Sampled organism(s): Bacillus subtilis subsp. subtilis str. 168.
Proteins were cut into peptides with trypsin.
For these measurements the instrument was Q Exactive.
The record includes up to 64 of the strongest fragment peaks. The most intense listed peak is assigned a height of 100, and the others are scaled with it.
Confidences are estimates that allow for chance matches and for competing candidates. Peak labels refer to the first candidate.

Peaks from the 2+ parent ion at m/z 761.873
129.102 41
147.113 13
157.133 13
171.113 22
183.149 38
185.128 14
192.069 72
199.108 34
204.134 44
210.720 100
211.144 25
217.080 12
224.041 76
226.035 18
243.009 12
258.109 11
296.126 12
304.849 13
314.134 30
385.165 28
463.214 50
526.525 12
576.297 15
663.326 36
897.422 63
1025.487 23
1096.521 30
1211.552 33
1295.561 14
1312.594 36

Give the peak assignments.
147.113 y1 +K; 204.134 y2 +G; 463.214 y5 +GSD; 576.297 y6 +I; 663.326 y7 +S; 897.422 y9 +SF; 1025.487 y10 +Q; 1096.521 y11 +A; 1211.552 y12 +D; 1312.594 y13 +T; 211.144 b2 +IP; 129.102 y1-H2O; 1295.561 y13-NH3; 183.149 a2; 171.113 int IG; 199.108 int PT; 217.080 int TD; 296.126 int PTD-H2O; 314.134 int PTD

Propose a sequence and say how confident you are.
IPTDAQSFSIGSDGK (high, 99%)

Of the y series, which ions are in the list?
y1, y2, y5, y6, y7, y9, y10, y11, y12 and y13.